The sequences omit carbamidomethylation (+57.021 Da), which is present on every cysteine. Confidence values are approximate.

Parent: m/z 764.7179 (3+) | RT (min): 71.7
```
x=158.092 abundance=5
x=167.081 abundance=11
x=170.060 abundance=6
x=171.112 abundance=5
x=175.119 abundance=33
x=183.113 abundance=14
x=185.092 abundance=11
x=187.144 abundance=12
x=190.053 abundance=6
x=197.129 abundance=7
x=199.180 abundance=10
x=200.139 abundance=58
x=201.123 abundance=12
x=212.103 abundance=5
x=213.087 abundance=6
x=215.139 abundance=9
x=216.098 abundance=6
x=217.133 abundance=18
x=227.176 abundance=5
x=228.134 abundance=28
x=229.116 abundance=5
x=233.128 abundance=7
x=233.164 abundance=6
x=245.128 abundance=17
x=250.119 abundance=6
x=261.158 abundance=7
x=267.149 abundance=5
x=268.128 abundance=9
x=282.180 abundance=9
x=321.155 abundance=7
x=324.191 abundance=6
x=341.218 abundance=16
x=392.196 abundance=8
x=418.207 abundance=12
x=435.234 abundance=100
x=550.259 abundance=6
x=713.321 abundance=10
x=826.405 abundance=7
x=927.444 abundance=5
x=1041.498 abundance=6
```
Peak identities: y1+ 175.119, y3+ 435.234, y4+ 550.259, y5+ 713.321, y6+ 826.405, y8+ 1041.498, b2+ 228.134, b3+ 341.218, y1-NH3+ 158.092, y2-NH3+ 321.155, y3-NH3+ 418.207, b3-NH3+ 324.191, a2+ 200.139, int(SP-H2O) 167.081, int(LS-H2O) 183.113, int(SP) 185.092, int(TL-CO) 187.144, int(TL-H2O) 197.129, int(LL-CO) 199.180, int(LS) 201.123, int(DP) 213.087, int(TL) 215.139, int(NT) 216.098, int(PF-CO) 217.133, int(LL) 227.176, int(PF) 245.128, int(PFF) 392.196
Peptide: NLLSPSTPFFFNTLYDPYR
Probability: 99%
Also possible: n/a
Modified residues: none
Bonds covered: 8 of 18
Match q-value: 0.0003

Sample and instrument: Proteolysis: trypsin. The method of fragmentation was HCD.